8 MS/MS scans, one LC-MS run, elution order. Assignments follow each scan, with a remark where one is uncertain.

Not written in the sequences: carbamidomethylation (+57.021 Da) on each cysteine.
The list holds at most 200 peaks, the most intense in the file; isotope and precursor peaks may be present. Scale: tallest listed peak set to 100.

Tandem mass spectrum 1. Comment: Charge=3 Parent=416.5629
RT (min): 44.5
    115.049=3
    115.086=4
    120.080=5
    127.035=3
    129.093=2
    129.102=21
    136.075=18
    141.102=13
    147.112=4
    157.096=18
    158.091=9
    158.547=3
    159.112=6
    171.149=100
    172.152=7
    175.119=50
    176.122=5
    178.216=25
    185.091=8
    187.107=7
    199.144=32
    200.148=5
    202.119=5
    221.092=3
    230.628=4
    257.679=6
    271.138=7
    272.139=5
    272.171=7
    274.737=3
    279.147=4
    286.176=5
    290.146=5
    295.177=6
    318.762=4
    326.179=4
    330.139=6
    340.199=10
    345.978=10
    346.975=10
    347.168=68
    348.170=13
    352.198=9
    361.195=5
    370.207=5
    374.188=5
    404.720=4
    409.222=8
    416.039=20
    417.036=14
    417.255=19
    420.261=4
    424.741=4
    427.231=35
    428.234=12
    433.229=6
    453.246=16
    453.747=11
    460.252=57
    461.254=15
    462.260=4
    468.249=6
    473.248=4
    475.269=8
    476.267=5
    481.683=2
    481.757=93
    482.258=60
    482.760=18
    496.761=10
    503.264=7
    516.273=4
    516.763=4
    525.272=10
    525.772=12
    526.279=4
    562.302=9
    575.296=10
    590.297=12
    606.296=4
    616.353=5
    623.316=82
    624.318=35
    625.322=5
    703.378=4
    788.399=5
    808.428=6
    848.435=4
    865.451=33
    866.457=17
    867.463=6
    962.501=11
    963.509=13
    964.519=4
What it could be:
* VVSPK[GG]YLGDR [99%]
Interpreted peaks: y1 = 175.119, y2 = 290.146, y3 = 347.168, y4 = 460.252, y4²⁺ = 230.628, y5 = 623.316, y6 = 865.451, y6²⁺ = 433.229, y7 = 962.501, y7²⁺ = 481.757, y8²⁺ = 525.272, b2 = 199.144, b3 = 286.176, y1-NH3 = 158.091, y3-NH3 = 330.139, y6-NH3 = 848.435, y7-NH3²⁺ = 473.248, y8-NH3²⁺ = 516.763, a2 = 171.149, internal SP-CO = 157.096, internal VS-CO = 159.112, internal SP = 185.091, internal VS = 187.107, internal PK[GG] = 340.199, internal SPK[GG]-H2O = 409.222, internal SPK[GG] = 427.231, internal PK[GG]Y = 503.264, internal SPK[GG]Y = 590.297, Imm-Y = 136.075, a2 isotope = 172.152, y1 isotope = 176.122, b2 isotope = 200.148, y3 isotope = 348.170, internal SPK[GG] isotope = 428.234, y4 isotope = 461.254, y4 2nd isotope = 462.260, y7²⁺ isotope = 482.258, y7²⁺ 2nd isotope = 482.760, y8²⁺ isotope = 525.772, y5 isotope = 624.318, y5 2nd isotope = 625.322, y6 isotope = 866.457, y6 2nd isotope = 867.463

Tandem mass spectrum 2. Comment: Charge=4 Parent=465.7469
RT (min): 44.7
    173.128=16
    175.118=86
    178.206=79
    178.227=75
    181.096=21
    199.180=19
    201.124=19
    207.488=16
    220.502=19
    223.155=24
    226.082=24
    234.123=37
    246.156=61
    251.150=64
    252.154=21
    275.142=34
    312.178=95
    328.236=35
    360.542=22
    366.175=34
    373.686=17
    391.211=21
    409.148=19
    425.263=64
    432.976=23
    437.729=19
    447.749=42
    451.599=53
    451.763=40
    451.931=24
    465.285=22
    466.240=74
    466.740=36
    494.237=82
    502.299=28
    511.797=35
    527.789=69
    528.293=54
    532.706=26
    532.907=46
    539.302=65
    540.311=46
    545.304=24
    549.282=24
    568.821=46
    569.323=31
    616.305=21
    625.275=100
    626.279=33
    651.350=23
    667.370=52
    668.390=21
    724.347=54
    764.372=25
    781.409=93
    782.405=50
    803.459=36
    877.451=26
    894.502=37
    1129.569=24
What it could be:
* LHDQMVK[GG]INQNLHR [99%]
Interpreted peaks: y1 = 175.118, y2 = 312.178, y3 = 425.263, y4 = 539.302, y5 = 667.370, y6 = 781.409, y6²⁺ = 391.211, y7 = 894.502, y7²⁺ = 447.749, y8²⁺ = 568.821, b2 = 251.150, b3 = 366.175, b4 = 494.237, b5 = 625.275, b6 = 724.347, y6-NH3 = 764.372, y7-NH3 = 877.451, a2 = 223.155, a4 = 466.240, b2 isotope = 252.154, y8²⁺ isotope = 569.323, b5 isotope = 626.279, y6 isotope = 782.405

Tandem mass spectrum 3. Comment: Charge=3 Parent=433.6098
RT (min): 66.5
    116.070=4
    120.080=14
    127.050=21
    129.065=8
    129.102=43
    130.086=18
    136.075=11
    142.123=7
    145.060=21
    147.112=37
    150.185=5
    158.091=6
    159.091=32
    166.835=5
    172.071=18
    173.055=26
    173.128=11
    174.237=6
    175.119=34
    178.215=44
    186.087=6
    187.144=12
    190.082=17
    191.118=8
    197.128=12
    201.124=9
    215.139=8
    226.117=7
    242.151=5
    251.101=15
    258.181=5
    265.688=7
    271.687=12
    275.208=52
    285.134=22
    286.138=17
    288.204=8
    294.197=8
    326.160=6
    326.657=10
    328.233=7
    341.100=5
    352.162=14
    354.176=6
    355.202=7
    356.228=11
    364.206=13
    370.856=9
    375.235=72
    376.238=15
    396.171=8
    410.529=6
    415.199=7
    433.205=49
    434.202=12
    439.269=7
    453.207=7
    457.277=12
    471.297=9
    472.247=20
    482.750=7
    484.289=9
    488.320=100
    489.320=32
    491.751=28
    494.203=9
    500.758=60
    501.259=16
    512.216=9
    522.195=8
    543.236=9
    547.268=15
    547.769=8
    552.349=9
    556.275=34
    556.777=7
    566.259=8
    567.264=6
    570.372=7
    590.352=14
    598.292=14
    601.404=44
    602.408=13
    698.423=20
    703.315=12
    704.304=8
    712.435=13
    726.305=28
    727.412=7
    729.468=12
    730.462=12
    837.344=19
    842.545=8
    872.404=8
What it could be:
* LTK[GG]LQILSLR [99%]
Interpreted peaks: y1 = 175.119, y2 = 288.204, y3 = 375.235, y4 = 488.320, y5 = 601.404, y6 = 729.468, y7 = 842.545, b2 = 215.139, b3 = 457.277, b5 = 698.423, y1-NH3 = 158.091, y4-NH3 = 471.297, y6-NH3 = 712.435, y6-H2O²⁺ = 356.228, b2-H2O = 197.128, b3-H2O = 439.269, b4-H2O = 552.349, a2 = 187.144, internal K[GG]LQ = 484.289, y3 isotope = 376.238, y4 isotope = 489.320, y5 isotope = 602.408

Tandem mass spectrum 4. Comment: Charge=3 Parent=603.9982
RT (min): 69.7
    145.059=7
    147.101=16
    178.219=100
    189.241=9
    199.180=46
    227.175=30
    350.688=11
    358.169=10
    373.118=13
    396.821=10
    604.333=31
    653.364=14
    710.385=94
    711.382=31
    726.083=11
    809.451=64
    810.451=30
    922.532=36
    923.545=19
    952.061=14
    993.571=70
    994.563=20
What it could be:
* LLETCSIALVGK[GG]YTK [85%]
Interpreted peaks: y4 = 653.364, y5 = 710.385, y6 = 809.451, y7 = 922.532, y8 = 993.571, b2 = 227.175, a2 = 199.180, y5 isotope = 711.382, y6 isotope = 810.451

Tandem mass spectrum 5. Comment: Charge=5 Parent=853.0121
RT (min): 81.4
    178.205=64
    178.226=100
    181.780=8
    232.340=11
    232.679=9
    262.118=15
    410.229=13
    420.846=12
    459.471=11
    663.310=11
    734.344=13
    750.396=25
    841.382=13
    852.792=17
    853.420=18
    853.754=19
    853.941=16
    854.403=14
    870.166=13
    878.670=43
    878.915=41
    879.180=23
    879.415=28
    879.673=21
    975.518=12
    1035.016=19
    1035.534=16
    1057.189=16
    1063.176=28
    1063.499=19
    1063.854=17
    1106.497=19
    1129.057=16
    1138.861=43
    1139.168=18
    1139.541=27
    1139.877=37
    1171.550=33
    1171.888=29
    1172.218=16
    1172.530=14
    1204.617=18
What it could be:
* FNVK[GG]FPPMDNDSTFLHSTPERPGILSPATSEAVCQEK [60%]
Interpreted peaks: y5 = 663.310, y6 = 734.344, y19²⁺ = 1035.016, y21²⁺ = 1129.057, y30³⁺ = 1106.497, y31³⁺ = 1138.861, b2 = 262.118, b5 = 750.396, b9-H2O = 1172.530

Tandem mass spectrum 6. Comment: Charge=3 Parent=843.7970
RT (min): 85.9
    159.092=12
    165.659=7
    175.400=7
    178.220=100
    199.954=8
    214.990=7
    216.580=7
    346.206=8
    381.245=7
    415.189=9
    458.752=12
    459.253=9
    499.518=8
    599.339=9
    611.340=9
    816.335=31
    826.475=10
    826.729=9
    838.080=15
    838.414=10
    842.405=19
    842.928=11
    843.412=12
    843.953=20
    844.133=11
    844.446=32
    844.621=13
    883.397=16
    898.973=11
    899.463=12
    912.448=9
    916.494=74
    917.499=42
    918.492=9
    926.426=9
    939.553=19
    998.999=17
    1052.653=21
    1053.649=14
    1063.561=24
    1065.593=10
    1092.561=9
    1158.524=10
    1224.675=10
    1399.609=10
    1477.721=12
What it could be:
* KLEEVVQILGDK[GG]FPCTLVAQK [90%]
Interpreted peaks: y3 = 346.206, y8 = 916.494, y8²⁺ = 458.752, y9 = 1063.561, y12 = 1477.721, b5 = 599.339, b7 = 826.475, b8 = 939.553, b9 = 1052.653, b11 = 1224.675, y8-NH3 = 899.463, y8²⁺ isotope = 459.253, y8 isotope = 917.499, b9 isotope = 1053.649

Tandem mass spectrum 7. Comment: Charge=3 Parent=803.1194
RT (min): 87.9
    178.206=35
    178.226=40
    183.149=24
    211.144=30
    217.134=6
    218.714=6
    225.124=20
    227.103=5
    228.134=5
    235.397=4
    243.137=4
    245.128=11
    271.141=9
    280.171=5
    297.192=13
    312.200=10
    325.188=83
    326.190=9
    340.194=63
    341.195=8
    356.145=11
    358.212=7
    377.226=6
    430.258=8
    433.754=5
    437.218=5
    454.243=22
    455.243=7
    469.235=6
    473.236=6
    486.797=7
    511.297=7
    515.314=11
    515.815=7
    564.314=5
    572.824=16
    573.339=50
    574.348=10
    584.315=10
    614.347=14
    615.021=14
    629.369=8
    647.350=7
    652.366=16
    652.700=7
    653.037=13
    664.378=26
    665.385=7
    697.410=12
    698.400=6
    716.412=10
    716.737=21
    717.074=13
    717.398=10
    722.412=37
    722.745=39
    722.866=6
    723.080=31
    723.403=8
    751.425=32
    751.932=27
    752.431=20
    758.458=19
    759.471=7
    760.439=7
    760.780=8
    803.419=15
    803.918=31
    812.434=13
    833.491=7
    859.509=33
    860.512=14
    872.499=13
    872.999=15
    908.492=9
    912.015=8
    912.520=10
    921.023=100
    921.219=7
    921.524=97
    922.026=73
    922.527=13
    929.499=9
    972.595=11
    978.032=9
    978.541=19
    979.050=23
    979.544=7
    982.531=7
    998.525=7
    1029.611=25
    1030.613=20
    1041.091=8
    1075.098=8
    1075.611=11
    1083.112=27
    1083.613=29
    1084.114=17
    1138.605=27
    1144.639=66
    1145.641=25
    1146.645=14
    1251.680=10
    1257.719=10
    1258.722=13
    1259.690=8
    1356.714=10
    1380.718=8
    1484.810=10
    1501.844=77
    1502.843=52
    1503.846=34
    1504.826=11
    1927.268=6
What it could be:
* M[Oxidation]LLPLPPQSSKPVPKKSQSSK[GG] [60%]
Interpreted peaks: y11²⁺ = 664.378, y16²⁺ = 912.520, y19³⁺ = 716.412, b14 = 1501.844, b14²⁺ = 751.425, b7-H2O = 760.439, b14-NH3 = 1484.810, b18-NH3²⁺ = 978.541, b14²⁺ isotope = 751.932, b14²⁺ 2nd isotope = 752.431, b18-NH3²⁺ isotope = 979.050, b18-NH3²⁺ 2nd isotope = 979.544, b14 isotope = 1502.843, b14 2nd isotope = 1503.846

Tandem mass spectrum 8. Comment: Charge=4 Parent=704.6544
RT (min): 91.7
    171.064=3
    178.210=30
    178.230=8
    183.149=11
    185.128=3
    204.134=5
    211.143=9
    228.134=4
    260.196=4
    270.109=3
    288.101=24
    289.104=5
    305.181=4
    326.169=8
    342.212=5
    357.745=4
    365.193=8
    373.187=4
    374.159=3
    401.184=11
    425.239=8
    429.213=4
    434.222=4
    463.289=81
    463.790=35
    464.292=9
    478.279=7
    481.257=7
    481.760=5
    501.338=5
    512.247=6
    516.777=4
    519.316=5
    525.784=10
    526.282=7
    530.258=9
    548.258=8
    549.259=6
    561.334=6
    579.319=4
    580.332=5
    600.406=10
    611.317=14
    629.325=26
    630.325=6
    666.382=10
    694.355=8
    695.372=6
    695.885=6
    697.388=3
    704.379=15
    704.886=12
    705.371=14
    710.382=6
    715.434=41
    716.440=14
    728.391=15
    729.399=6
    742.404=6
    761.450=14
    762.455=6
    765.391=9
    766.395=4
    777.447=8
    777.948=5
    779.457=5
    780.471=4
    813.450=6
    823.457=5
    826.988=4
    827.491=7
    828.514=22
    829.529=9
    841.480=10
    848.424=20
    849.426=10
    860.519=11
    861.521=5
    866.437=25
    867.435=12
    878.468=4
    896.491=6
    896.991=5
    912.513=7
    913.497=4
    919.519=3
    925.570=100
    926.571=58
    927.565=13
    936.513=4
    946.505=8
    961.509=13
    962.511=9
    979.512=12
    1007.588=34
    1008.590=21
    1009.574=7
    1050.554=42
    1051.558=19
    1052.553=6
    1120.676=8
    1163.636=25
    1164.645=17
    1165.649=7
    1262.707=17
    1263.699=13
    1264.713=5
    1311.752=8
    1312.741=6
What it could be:
* VQHITDATLAIVK[GG]GETVPLDVLQIK [99%]
Interpreted peaks: y2 = 260.196, y4 = 501.338, y5 = 600.406, y6 = 715.434, y7 = 828.514, y8 = 925.570, y8²⁺ = 463.289, y12 = 1311.752, y13²⁺ = 777.447, y14²⁺ = 826.988, b2 = 228.134, b3 = 365.193, b4 = 478.279, b5 = 579.319, b6 = 694.355, b7 = 765.391, b8 = 866.437, b9 = 979.512, b10 = 1050.554, b10²⁺ = 525.784, b11 = 1163.636, b12 = 1262.707, b16²⁺ = 896.491, b8-H2O = 848.424, b9-H2O = 961.509, b9-H2O²⁺ = 481.257, b10-H2O²⁺ = 516.777, internal PL-CO = 183.149, internal LA = 185.128, internal PL = 211.143, internal PLD = 326.169, internal VK[GG] = 342.212, internal VPLD = 425.239, internal K[GG]GET = 530.258, internal PLDVLQ = 666.382, y8²⁺ isotope = 463.790, y8²⁺ 2nd isotope = 464.292, b9-H2O²⁺ isotope = 481.760, b10²⁺ isotope = 526.282, y6 isotope = 716.440, b7 isotope = 766.395, y13²⁺ isotope = 777.948, y14²⁺ isotope = 827.491, b8-H2O isotope = 849.426, b8 isotope = 867.435, b16²⁺ isotope = 896.991, y8 isotope = 926.571, b9-H2O isotope = 962.511, b10 isotope = 1051.558, b10 2nd isotope = 1052.553, b11 isotope = 1164.645, b11 2nd isotope = 1165.649, b12 isotope = 1263.699, b12 2nd isotope = 1264.713

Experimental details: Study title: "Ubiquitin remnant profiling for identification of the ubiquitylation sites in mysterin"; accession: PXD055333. Biological source: Homo sapiens. The protease here was trypsin. The measurements used Orbitrap Fusion Lumos as the mass spectrometer and HCD for fragmentation.